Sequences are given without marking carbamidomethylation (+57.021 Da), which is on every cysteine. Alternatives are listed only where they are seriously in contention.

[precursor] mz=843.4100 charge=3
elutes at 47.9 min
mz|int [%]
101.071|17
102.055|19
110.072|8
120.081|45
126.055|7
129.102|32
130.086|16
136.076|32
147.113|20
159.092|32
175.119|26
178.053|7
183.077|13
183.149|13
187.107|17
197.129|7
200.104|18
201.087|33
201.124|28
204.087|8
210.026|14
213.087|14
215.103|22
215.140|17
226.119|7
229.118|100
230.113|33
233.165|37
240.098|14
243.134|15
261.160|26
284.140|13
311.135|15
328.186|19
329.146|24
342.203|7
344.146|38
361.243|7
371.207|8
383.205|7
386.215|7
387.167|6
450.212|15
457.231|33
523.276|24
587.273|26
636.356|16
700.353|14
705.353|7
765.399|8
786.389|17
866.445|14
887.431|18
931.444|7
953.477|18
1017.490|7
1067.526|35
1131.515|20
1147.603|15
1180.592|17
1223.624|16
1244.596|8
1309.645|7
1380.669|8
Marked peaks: 175.12 = y(1) +R | 450.21 = y(3) +QM(ox) | 587.27 = y(4) +H | 700.35 = y(5) +L | 1017.49 = y(8) +STE | 1131.52 = y(9) +N | 1244.60 = y(10) +L | 229.12 = b(2) +ID | 328.19 = b(3) +V | 457.23 = b(4) +E | 386.22 = y(3)-CH4SO | 523.28 = y(4)-CH4SO | 636.36 = y(5)-CH4SO | 765.40 = y(6)-CH4SO | 866.45 = y(7)-CH4SO | 953.48 = y(8)-CH4SO | 1067.53 = y(9)-CH4SO | 1309.65 = y(11)-CH4SO | 1380.67 = b(12)-NH3 | 201.12 = a(2) | 311.14 = int AEQ-H2O | 329.15 = int AEQ | 342.20 = int VEL | 344.15 = int DVE | 371.21 = int LWA | 387.17 = int WAE | 101.07 = Imm-Q | 102.06 = Imm-E | 110.07 = Imm-H | 159.09 = Imm-W
Interpretation: IDVELWAEQAELNSTELHQM(ox)R (prob. 99%)
Mods: oxidation on M20
Precursor error: +2.7 ppm
Backbone bonds with an ion: 10 of 20
Protein: Cilia- and flagella-associated protein 65 (CFAP65, Q6ZU64)

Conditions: The sample was obtained from Homo sapiens. Sample details: material: ejaculated spermatozoa. The protease here was trypsin. Tandem mass spectra were obtained by HCD.